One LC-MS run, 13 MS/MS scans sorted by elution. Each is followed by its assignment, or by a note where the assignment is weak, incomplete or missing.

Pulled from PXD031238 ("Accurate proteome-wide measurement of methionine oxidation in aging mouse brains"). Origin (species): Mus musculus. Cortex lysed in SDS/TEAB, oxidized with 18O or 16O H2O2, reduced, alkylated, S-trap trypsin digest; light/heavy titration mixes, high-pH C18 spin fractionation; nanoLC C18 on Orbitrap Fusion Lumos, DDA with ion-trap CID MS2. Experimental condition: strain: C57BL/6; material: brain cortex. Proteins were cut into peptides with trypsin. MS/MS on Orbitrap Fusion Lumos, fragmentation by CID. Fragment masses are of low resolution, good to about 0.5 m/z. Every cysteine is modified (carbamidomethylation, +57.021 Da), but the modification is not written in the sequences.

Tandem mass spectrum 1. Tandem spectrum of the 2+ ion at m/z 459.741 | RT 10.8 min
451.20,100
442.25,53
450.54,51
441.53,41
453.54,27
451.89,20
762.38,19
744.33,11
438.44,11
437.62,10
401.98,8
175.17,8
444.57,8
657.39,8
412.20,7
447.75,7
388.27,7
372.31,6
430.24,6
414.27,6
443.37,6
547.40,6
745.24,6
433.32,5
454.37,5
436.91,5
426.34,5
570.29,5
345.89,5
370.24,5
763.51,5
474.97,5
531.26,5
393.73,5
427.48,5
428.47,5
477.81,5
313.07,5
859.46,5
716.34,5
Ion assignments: y1 (175.17), y5 (547.40), y8 (762.38), b4 (372.31), b6 (570.29), b7 (657.39), b8 (744.33), y4-17 (433.32), b8 M+1 (745.24), y8 M+1 (763.51)
Possible identities:
  RGSAPTSSR (0.99)
Mods: none
Formula: C35H63N15O14
Matched intensity: 15%
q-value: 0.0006
Protein's organism: Mus musculus

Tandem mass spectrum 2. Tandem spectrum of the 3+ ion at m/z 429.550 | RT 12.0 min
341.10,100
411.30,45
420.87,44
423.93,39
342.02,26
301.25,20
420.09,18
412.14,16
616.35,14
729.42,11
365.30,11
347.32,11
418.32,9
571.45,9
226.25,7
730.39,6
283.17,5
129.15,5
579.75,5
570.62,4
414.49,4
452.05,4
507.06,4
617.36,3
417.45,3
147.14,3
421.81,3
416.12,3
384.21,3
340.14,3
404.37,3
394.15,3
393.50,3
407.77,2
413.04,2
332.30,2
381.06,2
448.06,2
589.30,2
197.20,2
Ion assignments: none
Possible identities: unassigned

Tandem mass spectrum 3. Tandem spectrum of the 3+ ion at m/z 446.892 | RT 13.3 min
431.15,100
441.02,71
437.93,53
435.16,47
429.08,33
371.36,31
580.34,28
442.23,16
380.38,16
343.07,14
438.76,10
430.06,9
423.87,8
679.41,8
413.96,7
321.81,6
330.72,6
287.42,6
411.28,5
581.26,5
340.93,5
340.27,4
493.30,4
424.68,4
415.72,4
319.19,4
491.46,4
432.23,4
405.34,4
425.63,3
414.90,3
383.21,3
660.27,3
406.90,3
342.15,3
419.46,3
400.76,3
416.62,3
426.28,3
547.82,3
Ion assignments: y5 (493.30), y6 (580.34), y7 (679.41), y7^2 (340.27), b6 (660.27), b7^2 (380.38), b8^2 (423.87), b7-18^2 (371.36), precursor-18^3 (441.02), y6 M+1 (581.26)
Possible identities:
  RSQNSSVSSTTGK (0.90)
Mods: none
Formula: C51H91N19O23
Matched intensity: 33%
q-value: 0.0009
Protein's organism: Mus musculus

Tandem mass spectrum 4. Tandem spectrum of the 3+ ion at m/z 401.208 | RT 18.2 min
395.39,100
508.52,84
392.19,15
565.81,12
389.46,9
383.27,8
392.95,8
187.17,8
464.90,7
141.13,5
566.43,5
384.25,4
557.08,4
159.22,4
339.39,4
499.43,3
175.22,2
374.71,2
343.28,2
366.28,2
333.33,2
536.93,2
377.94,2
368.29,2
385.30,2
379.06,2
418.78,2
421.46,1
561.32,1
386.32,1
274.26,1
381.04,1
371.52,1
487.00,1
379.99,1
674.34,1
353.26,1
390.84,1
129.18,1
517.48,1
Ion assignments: y1 (175.22), y7^2 (464.90), y8^2 (508.52), y8^3 (339.39), y9^2 (565.81), b2 (187.17), b7^2 (389.46), a2 (159.22), precursor-18^3 (395.39)
Possible identities:
  ADSSRPYLHR (0.99)
Mods: none
Formula: C51H80N18O16
Matched intensity: 73%
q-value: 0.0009
Protein's organism: Mus musculus

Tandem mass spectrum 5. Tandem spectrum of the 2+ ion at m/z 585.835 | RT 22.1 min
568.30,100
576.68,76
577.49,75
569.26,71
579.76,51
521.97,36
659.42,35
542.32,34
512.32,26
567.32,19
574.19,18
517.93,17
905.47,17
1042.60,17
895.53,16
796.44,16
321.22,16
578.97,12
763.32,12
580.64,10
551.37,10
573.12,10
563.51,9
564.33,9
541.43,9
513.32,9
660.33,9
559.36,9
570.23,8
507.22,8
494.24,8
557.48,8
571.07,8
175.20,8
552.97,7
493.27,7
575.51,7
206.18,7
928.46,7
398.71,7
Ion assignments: y6 (659.42), y7 (796.44), y7^2 (398.71), y8 (895.53), y9 (1042.60), y9^2 (521.97), b4 (512.32), y6-18^2 (321.22), b4-18 (494.24), precursor-18^2 (576.68), b4 M+1 (513.32), y6 M+1 (660.33)
Possible identities:
  KFVHPTLSNK (0.90)
Mods: none
Formula: C54H87N15O14
Matched intensity: 32%
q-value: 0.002
Protein's organism: Mus musculus

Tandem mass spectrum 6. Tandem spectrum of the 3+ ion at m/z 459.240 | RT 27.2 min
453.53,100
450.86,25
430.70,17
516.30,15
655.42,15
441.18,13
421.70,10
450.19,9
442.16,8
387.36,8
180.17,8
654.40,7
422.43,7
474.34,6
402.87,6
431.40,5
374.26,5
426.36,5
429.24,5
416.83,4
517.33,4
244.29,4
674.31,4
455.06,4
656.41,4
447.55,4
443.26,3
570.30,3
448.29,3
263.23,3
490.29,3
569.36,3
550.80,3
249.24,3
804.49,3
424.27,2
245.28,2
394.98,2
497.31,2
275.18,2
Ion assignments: y3 (275.18), y5 (429.24), y6 (516.30), y9^2 (387.36), b8^2 (374.26), b9^2 (430.70), b10^2 (474.34), b9-18^2 (421.70), precursor-18^3 (453.53), y6 M+1 (517.33)
Possible identities:
  VESTSVGSISPGGAK (0.90)
Mods: none
Formula: C57H98N16O23
Matched intensity: 50%
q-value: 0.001
Protein's organism: Mus musculus

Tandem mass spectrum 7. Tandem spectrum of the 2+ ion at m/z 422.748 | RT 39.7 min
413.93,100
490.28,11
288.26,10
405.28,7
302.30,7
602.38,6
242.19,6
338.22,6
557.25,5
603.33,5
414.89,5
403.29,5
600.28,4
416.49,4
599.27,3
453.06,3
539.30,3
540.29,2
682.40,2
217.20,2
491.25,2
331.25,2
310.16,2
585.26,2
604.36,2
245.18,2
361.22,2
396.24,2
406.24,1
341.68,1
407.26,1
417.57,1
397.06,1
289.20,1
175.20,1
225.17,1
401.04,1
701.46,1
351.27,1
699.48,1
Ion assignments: y2 (288.26), y3 (403.29), y4 (490.28), y5^2 (302.30), b2 (242.19), b5 (557.25), b3-17 (338.22), b5-18 (539.30), precursor-18^2 (413.93), y4 M+1 (491.25)
Possible identities:
  QLLSDLR (0.85)
  QILSDLR (0.15)
Mods: none
Formula: C36H65N11O12
Matched intensity: 68%

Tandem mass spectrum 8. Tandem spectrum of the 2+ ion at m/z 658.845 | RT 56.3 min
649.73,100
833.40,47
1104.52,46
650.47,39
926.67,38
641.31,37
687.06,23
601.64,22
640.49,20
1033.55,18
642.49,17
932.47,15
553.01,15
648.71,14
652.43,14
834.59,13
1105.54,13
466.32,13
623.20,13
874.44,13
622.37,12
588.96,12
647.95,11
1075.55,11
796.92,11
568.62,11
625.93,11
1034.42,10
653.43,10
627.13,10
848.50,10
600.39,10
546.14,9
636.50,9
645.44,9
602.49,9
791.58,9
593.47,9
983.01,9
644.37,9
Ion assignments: y6 (833.40), y7 (932.47), y8 (1033.55), y9 (1104.52), y9^2 (553.01), b5-18 (466.32), precursor-18^2 (649.73), y6 M+1 (834.59), y8 M+1 (1034.42), y9 M+1 (1105.54)
Possible identities:
  VIATVDEDWLR (0.98)
Mods: none
Formula: C59H93N15O19
Matched intensity: 40%
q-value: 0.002
Protein's organism: Mus musculus

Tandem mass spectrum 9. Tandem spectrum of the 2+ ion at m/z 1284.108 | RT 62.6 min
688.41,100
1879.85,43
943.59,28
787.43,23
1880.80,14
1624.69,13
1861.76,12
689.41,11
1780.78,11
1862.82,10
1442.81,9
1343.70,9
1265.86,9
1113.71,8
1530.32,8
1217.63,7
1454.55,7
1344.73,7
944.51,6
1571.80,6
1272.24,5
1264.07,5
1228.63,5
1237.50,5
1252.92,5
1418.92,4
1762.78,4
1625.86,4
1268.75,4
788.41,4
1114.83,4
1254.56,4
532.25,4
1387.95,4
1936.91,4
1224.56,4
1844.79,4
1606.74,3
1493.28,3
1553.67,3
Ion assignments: y6 (688.41), y7 (787.43), y9 (943.59), y11 (1113.71), y12 (1228.63), y13 (1343.70), y14 (1442.81), y15 (1571.80), y18 (1936.91), b11 (1224.56), b13 (1454.55), b15 (1624.69), b17 (1780.78), b18 (1879.85), y15-18 (1553.67), b15-18 (1606.74), b17-18 (1762.78), b18-18 (1861.76), y6 M+1 (689.41), y7 M+1 (788.41), y9 M+1 (944.51), y11 M+1 (1114.83), y13 M+1 (1344.73), b15 M+1 (1625.86), b18-18 M+1 (1862.82), b18 M+1 (1880.80)
Possible identities:
  ISDSDISDYEVDDGIGVVPPVGYR (0.90)
Mods: none
Formula: C112H171N27O42
Matched intensity: 83%
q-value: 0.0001
Protein's organism: Mus musculus

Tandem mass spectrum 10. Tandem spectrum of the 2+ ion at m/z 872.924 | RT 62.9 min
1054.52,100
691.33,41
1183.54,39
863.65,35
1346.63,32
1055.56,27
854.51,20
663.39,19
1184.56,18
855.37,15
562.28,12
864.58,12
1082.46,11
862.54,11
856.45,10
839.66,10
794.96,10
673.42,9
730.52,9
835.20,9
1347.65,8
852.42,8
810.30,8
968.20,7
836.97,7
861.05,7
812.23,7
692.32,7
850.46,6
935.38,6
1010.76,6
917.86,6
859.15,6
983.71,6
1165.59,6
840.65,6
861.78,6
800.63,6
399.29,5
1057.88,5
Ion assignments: y6 (663.39), y7 (810.30), y9 (1054.52), y10 (1183.54), y11 (1346.63), y12^2 (730.52), y13^2 (794.96), b4 (399.29), b6 (691.33), b8 (935.38), b9 (1082.46), b6-18 (673.42), y5 or b5 (562.28), precursor-18^2 (863.65), b6 M+1 (692.32), y9 M+1 (1055.56), y10 M+1 (1184.56), y11 M+1 (1347.65)
Possible identities:
  GVEIYEPFFTQGETK (0.99)
Mods: none
Formula: C81H117N17O26
Matched intensity: 69%
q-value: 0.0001
Protein's organism: Mus musculus

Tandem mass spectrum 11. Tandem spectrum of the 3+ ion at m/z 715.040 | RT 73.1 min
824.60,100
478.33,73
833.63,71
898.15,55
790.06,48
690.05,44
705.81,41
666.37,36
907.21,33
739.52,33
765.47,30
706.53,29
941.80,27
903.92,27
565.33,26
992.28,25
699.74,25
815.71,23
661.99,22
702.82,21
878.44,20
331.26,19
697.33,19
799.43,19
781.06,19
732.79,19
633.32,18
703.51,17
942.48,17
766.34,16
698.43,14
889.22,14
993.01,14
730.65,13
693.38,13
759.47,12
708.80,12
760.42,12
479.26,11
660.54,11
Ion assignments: y3 (331.26), y4 (478.33), y5 (565.33), y6 (666.37), y7 (765.47), y8 (878.44), b11^2 (633.32), b12^2 (690.05), b13^2 (739.52), b14^2 (790.06), b15^2 (833.63), b16^2 (907.21), b13-18^2 (730.65), b14-18^2 (781.06), b15-18^2 (824.60), b16-18^2 (898.15), y4 M+1 (479.26), y7 M+1 (766.34)
Possible identities:
  SRPEFATTDFILVTSFPSK (0.90)
Mods: none
Formula: C99H151N23O30
Matched intensity: 61%
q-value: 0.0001
Protein's organism: Mus musculus

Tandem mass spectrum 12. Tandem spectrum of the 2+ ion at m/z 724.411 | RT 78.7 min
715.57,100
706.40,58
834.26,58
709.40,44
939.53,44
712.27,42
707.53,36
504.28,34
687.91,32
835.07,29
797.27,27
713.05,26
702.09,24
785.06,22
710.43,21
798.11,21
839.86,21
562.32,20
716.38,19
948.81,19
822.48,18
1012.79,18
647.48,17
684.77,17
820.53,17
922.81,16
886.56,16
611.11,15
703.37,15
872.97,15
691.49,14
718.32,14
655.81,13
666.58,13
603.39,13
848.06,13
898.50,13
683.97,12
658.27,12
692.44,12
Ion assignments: y5 (562.32), y6 (709.40), y7 (822.48), b8 (886.56), precursor-18^2 (715.57), y6 M+1 (710.43)
Possible identities:
  GNLEVLLFSIQSK (0.90)
Mods: none
Formula: C66H110N16O20
Matched intensity: 22%
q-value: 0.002
Protein's organism: Mus musculus

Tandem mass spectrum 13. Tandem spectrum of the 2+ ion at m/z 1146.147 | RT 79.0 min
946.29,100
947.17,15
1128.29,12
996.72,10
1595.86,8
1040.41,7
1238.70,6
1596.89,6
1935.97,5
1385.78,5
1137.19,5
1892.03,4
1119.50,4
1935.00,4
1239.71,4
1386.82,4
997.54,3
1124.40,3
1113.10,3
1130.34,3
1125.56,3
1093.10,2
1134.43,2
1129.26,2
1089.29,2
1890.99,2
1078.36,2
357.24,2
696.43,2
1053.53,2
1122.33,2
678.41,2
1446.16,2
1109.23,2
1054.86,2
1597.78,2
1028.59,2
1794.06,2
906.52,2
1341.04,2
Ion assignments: y3 (357.24), y10 (1028.59), y12 (1238.70), y13 (1385.78), y15 (1595.86), y18 (1890.99), y18^2 (946.29), y19^2 (996.72), b7 (696.43), b9 (906.52), b10 (1053.53), b19 (1935.00), b7-18 (678.41), precursor-18^2 (1137.19), y12 M+1 (1239.71), y13 M+1 (1386.82), y15 M+1 (1596.89), b19 M+1 (1935.97)
Possible identities:
  VISTPPTPIFPISDDIGAIPIK (0.90)
Mods: none
Formula: C108H175N23O31
Matched intensity: 68%
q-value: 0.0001
Protein's organism: Mus musculus